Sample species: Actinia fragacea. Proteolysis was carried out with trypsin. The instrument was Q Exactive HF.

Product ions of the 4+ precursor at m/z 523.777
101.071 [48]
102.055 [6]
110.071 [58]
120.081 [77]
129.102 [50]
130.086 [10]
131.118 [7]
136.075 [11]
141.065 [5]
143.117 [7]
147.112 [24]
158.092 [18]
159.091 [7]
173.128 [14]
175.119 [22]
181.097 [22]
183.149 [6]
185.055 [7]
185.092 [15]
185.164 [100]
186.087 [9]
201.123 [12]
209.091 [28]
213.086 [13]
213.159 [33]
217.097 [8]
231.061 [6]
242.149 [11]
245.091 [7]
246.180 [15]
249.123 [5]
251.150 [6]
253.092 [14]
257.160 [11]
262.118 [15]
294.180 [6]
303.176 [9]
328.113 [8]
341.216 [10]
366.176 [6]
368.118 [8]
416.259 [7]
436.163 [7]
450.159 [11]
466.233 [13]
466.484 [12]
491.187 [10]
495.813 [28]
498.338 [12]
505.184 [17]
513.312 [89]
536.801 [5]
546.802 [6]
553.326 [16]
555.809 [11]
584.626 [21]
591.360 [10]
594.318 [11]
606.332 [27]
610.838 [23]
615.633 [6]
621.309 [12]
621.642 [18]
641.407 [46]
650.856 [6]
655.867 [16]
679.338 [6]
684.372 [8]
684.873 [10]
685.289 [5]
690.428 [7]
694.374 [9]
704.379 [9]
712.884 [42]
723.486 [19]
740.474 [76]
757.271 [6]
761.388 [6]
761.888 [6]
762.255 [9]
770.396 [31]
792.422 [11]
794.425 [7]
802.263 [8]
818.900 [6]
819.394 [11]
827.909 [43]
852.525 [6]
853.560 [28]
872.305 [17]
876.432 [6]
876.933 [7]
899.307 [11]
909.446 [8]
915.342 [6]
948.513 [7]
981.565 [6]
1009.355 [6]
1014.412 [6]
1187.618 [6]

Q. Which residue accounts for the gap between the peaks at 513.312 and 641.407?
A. The observed gap, 128.095, agrees with the residue mass of lysine (K), 128.095.

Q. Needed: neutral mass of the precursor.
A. In daltons, 2091.079, from (m/z − 1.00728) × 4.

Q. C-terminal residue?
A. R = arginine.

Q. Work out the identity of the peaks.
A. 185.164 (a2), 513.312 (y4), 120.081 (imm F), 740.474 (y6), 110.071 (imm H), 101.071 (imm Q), 641.407 (y5), 827.909 (y14 2+), 712.884 (y12 2+), 213.159 (b2), 770.396 (y13 2+), 495.813 (y8 2+), 853.560 (y7), 610.838 (y10 2+), 175.119 (y1), 584.626 (y15 3+), 158.092 (y1-NH3), 553.326 (y9 2+), 185.092 (PD-CO internal), 253.092 (DH internal), 213.086 (PD internal), 257.160 (y4 2+), 242.149 (IQ internal), 819.394 (y14-NH3 2+), 684.873 (y11 2+ iso1), 341.216 (b3), 303.176 (y2), 684.372 (y11 2+), 368.118 (DDH internal), 328.113 (PDD internal), 876.933 (y15 2+ iso1), 416.259 (y3), 761.888 (y13-NH3 2+), 366.176 (DHI internal), 251.150 (HI internal), 761.388 (y13-H2O 2+), 818.900 (y14-H2O 2+), 876.432 (y15 2+), 231.061 (DD internal)

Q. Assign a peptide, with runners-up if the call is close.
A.
1) VIQPDDGFDDHIVKPIQR (99%)

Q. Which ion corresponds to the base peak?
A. m/z 185.164, ion a2, the first 2 residues (VI), charge 1+, minus CO.